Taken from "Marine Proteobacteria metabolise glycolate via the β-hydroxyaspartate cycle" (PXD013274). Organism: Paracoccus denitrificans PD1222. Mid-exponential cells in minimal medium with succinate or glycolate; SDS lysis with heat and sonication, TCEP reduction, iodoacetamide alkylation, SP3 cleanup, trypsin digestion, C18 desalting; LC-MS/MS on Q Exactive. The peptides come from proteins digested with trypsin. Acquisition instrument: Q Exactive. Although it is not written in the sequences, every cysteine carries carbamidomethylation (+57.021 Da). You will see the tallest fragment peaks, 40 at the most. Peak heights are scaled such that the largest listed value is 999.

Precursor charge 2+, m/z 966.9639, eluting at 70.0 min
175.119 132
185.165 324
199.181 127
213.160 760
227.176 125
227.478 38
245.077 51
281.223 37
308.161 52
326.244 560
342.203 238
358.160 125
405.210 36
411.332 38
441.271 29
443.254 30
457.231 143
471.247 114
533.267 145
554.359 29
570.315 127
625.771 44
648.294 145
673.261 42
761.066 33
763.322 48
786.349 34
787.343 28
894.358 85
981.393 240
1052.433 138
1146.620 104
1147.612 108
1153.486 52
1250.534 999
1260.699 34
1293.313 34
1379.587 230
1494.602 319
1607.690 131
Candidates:
  IVLLDEPTASMDDQTER (0.99)
Modified residues: none | Theoretical neutral mass: 1931.9146 Da | Precursor mass error: -0.7 ppm | Bond coverage: 14 of 16 | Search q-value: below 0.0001 | Protein: ABC transporter related protein (Pden_2413, A1B4Q7) | Residues: 662-678 | Precursor neutral mass: 1931.913 Da | Order taken from the database: I1-V2, T15-E16
Ion assignments: 1250.534 y11, 213.160 b2, 326.244 b3, 185.165 a2, 1494.602 y13, 981.393 y8, 342.203 internal-LLD, 1379.587 y12, 533.267 y4, 648.294 y5, 1052.433 y9, 175.119 y1, 1607.690 y14, 199.181 internal-LL-CO, 358.160 internal-LDE, 227.176 internal-LL, 471.247 internal-LLDE, 894.358 y7, 1153.486 y10, 245.077 internal-DE, 763.322 y6, 625.771 y11^2+, 405.210 y3, 441.271 internal-VLLD, 554.359 b5